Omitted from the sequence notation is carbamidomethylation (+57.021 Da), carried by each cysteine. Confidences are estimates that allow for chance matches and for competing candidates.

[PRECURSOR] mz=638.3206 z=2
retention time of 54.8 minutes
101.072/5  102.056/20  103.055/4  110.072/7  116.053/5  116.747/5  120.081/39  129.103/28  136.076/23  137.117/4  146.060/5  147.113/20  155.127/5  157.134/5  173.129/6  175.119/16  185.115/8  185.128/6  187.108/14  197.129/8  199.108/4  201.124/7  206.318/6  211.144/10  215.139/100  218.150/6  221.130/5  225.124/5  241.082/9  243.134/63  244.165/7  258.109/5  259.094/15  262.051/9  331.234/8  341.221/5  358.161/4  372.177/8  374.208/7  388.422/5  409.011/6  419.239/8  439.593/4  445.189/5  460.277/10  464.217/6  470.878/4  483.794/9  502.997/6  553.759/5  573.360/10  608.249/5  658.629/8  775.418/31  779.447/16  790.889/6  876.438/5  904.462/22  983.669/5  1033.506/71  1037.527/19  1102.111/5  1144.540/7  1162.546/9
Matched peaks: 147.113 [y1]; 218.150 [y2]; 331.234 [y3]; 460.277 [y4]; 573.360 [y5]; 775.418 [y7]; 904.462 [y8]; 1033.506 [y9]; 1162.546 [y10]; 243.134 [b2]; 372.177 [b3]; 129.103 [y1-H2O]; 201.124 [y2-NH3]; 1144.540 [y10-H2O]; 225.124 [b2-H2O]; 215.139 [a2]; 157.134 [int. LA-CO]; 185.128 [int. LA]; 241.082 [int. Q[Deamidated]E-H2O]; 259.094 [int. Q[Deamidated]E]; 358.161 [int. DLE]; 102.056 [E immonium]
Proposed sequence: LQ[Deamidated]EESDLELAK
Confidence: confident, 99%
Modifications: deamidation on Q2 | Calculated mass: 1274.6242 Da | Share of listed intensity explained: 58% | Protein: Eukaryotic translation initiation factor 3 subunit J (EIF3J, O75822) | Location: 123-133 | Neutral mass: 1274.627 Da | Residues whose order the peaks leave open: S5-D6

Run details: Sample organism: Homo sapiens. Proteins were cut into peptides with trypsin. Fragmentation = HCD.